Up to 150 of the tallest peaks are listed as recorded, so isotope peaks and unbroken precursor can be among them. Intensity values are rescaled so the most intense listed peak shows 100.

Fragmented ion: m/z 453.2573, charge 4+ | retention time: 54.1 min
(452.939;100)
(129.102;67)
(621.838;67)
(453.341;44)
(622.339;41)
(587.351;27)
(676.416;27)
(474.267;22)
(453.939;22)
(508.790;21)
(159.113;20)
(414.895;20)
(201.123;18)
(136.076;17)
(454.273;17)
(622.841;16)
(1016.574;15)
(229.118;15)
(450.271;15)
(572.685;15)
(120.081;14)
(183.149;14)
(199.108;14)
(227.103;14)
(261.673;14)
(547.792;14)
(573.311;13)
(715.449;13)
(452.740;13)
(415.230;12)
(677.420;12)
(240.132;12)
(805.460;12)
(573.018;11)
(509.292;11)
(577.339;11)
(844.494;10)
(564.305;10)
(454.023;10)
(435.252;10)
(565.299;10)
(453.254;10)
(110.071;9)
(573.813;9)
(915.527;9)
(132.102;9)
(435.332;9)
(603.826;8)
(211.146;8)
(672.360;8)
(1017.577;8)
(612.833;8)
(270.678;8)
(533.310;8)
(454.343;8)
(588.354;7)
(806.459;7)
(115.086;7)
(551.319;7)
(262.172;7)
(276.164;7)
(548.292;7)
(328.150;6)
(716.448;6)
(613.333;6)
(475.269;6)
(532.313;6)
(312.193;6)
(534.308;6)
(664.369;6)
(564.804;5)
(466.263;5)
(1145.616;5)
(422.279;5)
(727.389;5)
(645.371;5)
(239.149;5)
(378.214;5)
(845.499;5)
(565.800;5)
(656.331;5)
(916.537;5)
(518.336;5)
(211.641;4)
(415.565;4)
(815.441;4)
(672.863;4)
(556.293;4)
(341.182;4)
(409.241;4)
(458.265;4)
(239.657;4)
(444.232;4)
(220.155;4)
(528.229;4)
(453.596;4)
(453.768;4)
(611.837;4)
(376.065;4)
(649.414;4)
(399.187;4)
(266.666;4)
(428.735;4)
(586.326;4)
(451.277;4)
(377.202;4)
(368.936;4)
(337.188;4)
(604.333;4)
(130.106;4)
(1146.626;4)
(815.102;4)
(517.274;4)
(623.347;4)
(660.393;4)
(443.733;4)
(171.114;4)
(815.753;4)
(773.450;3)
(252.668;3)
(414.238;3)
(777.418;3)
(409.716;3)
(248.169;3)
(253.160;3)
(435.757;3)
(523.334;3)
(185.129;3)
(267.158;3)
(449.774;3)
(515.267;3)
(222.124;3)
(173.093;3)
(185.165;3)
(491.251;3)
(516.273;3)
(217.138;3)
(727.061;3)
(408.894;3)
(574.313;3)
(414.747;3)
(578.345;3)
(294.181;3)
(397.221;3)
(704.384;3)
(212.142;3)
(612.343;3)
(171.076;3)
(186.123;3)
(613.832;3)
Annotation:
120.081  b(2)-H2O++
132.102  y(1)+
171.114  int TP-CO
173.093  int TA
183.149  int PI-CO
185.129  int LA
199.108  int TP
211.146  int PI
227.103  int PE
229.118  y(2)-H2O+
240.132  b(2)-NH3+
276.164  b(5)-NH3++
294.181  y(5)++
312.193  int PIT
328.150  int TPE
337.188  b(3)-NH3+
399.187  int PETA
414.238  y(7)-NH3++
414.895  y(11)+++
415.230  y(11)+++ isotope
415.565  y(11)+++ 2nd isotope
450.271  b(4)-NH3+
451.277  b(4)-NH3+ isotope
453.254  precursor++++
458.265  y(8)++
474.267  y(4)+
475.269  y(4)+ isotope
508.790  y(9)++
509.292  y(9)++ isotope
528.229  int PETAE
551.319  b(5)-NH3+
564.305  y(10)-H2O++
564.804  y(10)-H2O++ isotope
573.311  y(10)++
573.813  y(10)++ isotope
574.313  y(10)++ 2nd isotope
587.351  y(5)+
588.354  y(5)+ isotope
603.826  b(11)-NH3++
604.333  b(11)-NH3++ isotope
612.833  y(11)-H2O++
613.333  y(11)-H2O++ isotope
613.832  y(11)-H2O++ 2nd isotope
621.838  y(11)++
622.339  y(11)++ isotope
622.841  y(11)++ 2nd isotope
623.347  y(11)++ 3rd isotope
672.360  y(12)++
672.863  y(12)++ isotope
715.449  y(6)+
716.448  y(6)+ isotope
844.494  y(7)+
845.499  y(7)+ isotope
915.527  y(8)+
916.537  y(8)+ isotope
1016.574  y(9)+
1017.577  y(9)+ isotope
1145.616  y(10)+
1146.626  y(10)+ isotope
Proposed peptides: {"QKPITPETAEKLARDL": "confident, 99%"}
Modified residues: none
Elemental formula: C79H136N22O26
Theoretical neutral mass: 1808.9996 Da
Intensity explained: 44%
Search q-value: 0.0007
Source protein: Cell division control protein 42 homolog (CDC42, P60953)
Protein positions: 134-149
Protein's organism: Homo sapiens
Precursor neutral mass: 1809.000 Da

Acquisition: The study covers Escherichia coli and Homo sapiens. These peptides were analyzed without prior protease digestion. Measured on Orbitrap Exploris 480 (HCD).